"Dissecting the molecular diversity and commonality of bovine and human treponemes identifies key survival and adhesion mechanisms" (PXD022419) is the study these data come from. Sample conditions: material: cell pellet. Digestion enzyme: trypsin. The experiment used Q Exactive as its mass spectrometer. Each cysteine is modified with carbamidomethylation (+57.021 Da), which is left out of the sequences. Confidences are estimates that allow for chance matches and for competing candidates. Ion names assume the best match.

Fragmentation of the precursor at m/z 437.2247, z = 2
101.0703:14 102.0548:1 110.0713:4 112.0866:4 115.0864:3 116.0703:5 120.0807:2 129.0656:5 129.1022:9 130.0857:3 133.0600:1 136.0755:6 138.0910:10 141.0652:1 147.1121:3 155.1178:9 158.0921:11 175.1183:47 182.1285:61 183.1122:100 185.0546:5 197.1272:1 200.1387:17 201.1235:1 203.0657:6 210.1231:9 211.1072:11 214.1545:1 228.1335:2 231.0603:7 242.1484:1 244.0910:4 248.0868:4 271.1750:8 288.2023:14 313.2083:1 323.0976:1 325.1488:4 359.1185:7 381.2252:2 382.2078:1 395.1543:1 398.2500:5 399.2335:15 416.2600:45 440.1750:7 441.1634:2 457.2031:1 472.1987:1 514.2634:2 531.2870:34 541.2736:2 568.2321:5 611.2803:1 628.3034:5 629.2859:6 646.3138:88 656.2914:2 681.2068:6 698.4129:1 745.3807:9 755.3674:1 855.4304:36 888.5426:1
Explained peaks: {"175.1183": "y1 +R", "288.2023": "y2 +L", "416.2600": "y3 +Q", "531.2870": "y4 +D", "646.3138": "y5 +D", "745.3807": "y6 +V", "228.1335": "b2 +QV", "158.0921": "y1-NH3", "271.1750": "y2-NH3", "398.2500": "y3-H2O", "399.2335": "y3-NH3", "514.2634": "y4-NH3", "628.3034": "y5-H2O", "629.2859": "y5-NH3", "210.1231": "b2-H2O", "211.1072": "b2-NH3", "325.1488": "b3-H2O", "440.1750": "b4-H2O", "441.1634": "b4-NH3", "568.2321": "b5-H2O", "101.0703": "a1", "200.1387": "a2", "203.0657": "int(DD-CO)", "214.1545": "int(QL-CO)", "231.0603": "int(DD)", "242.1484": "int(QL)", "244.0910": "int(DQ)", "359.1185": "int(DDQ)", "472.1987": "int(DDQL)", "112.0866": "imm. R-NH3"}
Peptide call: QVDDQLR
How sure: almost certain, 99%
Modifications: none
Chemical formula: C35H60N12O14
Calculated mass: 872.4352 Da
Mass error: -0.4 ppm
Share of listed intensity explained: 57%
From protein: ADP-ribosylglycohydrolase (HMPREF9195_01188, A0AA87NMG5)